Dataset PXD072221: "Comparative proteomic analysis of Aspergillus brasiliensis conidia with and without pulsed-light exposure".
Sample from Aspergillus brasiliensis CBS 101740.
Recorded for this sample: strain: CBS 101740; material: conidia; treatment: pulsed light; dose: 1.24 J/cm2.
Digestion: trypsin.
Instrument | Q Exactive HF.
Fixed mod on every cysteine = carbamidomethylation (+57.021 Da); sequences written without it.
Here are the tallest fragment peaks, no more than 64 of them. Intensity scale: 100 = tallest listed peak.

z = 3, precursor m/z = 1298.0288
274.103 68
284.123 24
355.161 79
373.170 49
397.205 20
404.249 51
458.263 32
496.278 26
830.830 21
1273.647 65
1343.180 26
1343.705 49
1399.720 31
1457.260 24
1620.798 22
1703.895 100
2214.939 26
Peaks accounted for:
* 274.103 = b3
* 284.123 = PAD internal
* 355.161 = b4-18
* 373.170 = b4
* 397.205 = LPAD internal
* 404.249 = y4
* 1273.647 = y12
* 1343.180 = y26^2+
* 1399.720 = y27^2+
* 1703.895 = y33^2+
Candidates, best first: {"DGTVLPADLVILGVGVRPATDFLQGNPSVTLEQDGSIK": "low, 60%"}